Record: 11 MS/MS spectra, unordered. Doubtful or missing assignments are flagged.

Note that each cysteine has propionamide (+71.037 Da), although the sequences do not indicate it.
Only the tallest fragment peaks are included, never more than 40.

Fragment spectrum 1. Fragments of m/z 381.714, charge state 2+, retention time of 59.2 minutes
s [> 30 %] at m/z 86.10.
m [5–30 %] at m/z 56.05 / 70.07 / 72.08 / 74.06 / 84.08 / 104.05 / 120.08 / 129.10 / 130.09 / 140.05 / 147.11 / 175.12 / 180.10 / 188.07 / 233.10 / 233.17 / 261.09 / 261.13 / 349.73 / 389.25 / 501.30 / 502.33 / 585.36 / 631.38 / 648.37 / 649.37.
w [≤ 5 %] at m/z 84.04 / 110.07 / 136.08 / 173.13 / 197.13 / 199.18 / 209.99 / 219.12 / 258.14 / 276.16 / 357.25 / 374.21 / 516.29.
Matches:
#1 MELGKGK (favoured)
Ion assignments:
- Imm-E-H2O, 84.04
- Imm-K-NH3, 84.08
- Imm-L/I, 86.10
- Imm-M, 104.05
- y1-H2O, 129.10
- y1-NH3, 130.09
- y1, 147.11
- a2, 233.10
- b2, 261.09
- y4, 389.25
- y5, 502.33
- y6, 631.38

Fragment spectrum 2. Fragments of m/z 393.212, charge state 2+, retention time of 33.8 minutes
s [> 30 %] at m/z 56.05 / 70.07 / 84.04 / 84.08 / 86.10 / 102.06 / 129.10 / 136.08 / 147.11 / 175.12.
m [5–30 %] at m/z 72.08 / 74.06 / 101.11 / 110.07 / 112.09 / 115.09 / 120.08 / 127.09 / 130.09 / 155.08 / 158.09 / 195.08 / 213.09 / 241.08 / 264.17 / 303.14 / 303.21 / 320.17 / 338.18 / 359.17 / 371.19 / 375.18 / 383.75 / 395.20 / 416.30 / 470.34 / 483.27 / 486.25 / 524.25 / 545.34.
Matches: not identified

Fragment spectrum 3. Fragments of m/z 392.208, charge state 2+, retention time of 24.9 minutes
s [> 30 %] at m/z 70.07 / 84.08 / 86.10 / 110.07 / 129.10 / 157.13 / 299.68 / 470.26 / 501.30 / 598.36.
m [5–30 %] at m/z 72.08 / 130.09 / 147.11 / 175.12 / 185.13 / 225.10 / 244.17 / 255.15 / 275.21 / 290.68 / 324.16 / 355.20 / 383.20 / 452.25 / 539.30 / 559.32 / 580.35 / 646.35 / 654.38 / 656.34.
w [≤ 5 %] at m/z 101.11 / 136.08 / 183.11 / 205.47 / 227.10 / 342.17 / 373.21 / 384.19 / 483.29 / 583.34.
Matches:
#1 HSSSLPR (uncertain)
Ion assignments:
- Imm-P, 70.07
- Imm-L/I, 86.10
- Imm-H, 110.07
- y1, 175.12
- b2, 225.10
- y2-NH3, 255.15
- p-H2O++, 383.20
- y5, 559.32
- y6, 646.35

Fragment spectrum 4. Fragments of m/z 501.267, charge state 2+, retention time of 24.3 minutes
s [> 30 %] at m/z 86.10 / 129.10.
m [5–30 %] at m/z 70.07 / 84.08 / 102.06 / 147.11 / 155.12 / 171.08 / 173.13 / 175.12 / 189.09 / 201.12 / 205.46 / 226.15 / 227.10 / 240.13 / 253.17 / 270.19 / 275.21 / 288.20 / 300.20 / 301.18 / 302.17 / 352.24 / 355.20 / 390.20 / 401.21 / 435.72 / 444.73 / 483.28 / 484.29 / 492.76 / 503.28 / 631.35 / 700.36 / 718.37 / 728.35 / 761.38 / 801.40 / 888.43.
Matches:
#1 LSTHCNKK (favoured)
Ion assignments:
- Imm-K-NH3, 84.08
- Imm-L/I, 86.10
- y1-H2O, 129.10
- y1, 147.11
- internal ST-H2O, 171.08
- a2, 173.13
- internal ST, 189.09
- b2, 201.12
- y2, 275.21
- b3, 302.17
- y6++, 401.21
- y7-H2O++, 435.72
- y5, 700.36
- y6, 801.40
- y7, 888.43

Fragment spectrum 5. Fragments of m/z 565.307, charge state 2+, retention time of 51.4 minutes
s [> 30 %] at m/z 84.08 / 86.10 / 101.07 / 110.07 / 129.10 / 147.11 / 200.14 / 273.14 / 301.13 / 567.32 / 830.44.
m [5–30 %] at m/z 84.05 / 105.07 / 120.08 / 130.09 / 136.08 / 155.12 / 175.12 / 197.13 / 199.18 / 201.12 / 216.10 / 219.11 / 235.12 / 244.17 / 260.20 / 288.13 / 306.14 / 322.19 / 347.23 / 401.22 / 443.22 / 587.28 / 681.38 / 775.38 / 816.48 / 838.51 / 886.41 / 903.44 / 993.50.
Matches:
#1 LLQQEEEIK (probable)
PTMs: none | Bonds covered: 4 of 8 | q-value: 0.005 | Order taken from the database: Q4-E7
Ion assignments:
- Imm-E-H2O, 84.05
- Imm-K-NH3, 84.08
- Imm-L/I, 86.10
- Imm-Q, 101.07
- y1-H2O, 129.10
- y1-NH3, 130.09
- y1, 147.11
- a2, 199.18
- y2, 260.20
- y7-H2O++, 443.22
- y6, 775.38
- y7-NH3, 886.41
- y7, 903.44

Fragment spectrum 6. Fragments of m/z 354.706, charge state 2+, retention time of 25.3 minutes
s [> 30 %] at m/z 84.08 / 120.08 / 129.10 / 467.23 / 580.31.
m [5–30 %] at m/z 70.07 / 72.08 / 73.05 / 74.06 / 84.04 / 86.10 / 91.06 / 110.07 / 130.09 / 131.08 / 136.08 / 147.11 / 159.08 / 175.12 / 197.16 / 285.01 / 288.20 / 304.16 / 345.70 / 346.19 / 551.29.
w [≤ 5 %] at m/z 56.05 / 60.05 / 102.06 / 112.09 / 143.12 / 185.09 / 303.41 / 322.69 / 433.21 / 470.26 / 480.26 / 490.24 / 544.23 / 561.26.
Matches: none found

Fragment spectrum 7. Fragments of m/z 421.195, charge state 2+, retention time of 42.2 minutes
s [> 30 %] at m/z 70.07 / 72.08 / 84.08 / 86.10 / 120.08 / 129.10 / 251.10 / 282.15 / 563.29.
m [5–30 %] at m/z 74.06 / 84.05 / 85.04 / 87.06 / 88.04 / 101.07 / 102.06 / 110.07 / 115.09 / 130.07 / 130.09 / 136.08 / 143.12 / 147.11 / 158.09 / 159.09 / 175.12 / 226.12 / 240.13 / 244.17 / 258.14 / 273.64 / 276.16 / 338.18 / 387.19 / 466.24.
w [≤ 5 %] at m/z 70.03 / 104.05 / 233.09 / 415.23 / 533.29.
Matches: not identified

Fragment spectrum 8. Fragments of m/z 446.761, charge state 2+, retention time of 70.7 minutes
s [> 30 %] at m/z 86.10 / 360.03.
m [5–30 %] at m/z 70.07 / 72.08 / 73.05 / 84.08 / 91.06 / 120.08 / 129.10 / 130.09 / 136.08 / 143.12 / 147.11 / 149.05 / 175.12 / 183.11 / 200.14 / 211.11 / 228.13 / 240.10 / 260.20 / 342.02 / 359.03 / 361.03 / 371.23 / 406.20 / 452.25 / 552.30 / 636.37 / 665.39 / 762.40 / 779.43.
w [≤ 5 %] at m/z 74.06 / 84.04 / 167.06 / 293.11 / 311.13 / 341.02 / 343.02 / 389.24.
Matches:
#1 LNLYELK (probable)
PTMs: none | Bonds covered: 6 of 6 | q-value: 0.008 | Order taken from the database: none
Ion assignments:
- Imm-E-H2O, 84.04
- Imm-K-NH3, 84.08
- Imm-L/I, 86.10
- y1-H2O, 129.10
- y1-NH3, 130.09
- Imm-Y, 136.08
- y1, 147.11
- a2, 200.14
- b2-NH3, 211.11
- b2, 228.13
- y2, 260.20
- internal YE, 293.11
- y3-H2O, 371.23
- y3, 389.24
- internal LYE, 406.20
- y4, 552.30
- y5, 665.39
- y6-NH3, 762.40
- y6, 779.43

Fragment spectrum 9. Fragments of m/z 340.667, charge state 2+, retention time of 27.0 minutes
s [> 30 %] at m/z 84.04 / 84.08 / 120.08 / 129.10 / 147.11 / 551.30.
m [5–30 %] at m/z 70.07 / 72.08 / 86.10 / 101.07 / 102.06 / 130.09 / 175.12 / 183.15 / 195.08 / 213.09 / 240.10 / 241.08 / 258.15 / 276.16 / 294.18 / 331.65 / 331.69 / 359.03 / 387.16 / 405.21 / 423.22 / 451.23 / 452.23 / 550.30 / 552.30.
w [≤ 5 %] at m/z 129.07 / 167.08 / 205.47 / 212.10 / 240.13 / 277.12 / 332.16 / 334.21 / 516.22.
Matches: none found

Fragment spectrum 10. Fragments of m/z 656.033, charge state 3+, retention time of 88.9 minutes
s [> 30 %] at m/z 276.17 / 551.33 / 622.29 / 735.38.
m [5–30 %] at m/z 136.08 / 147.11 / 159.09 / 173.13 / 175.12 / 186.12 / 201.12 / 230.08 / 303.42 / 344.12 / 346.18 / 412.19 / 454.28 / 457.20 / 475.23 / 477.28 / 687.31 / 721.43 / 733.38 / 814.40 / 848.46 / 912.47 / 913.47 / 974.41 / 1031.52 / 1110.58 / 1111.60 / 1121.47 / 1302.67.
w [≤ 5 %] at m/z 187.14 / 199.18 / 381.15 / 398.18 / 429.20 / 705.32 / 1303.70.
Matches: unknown

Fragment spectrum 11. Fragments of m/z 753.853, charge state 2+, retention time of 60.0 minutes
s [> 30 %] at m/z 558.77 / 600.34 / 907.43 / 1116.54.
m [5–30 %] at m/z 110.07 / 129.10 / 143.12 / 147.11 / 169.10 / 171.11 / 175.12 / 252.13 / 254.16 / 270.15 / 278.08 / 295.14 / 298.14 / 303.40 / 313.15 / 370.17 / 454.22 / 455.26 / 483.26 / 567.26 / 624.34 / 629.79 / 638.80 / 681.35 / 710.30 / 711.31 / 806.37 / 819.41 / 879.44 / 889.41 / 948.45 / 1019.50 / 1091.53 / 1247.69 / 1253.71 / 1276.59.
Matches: no reliable match

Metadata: Sample origin: Homo sapiens. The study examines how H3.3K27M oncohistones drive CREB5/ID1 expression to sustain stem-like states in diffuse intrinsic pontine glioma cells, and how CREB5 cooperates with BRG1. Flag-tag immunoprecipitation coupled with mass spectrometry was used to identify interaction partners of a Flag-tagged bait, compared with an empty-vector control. Conditions of this sample: material: anti-Flag immunoprecipitate from whole-cell lysate; extract: Flag affinity pull-down, SDS-PAGE gel bands. The protein sample was treated with trypsin for digestion. Note that the data were acquired on Q Exactive HF with HCD fragmentation.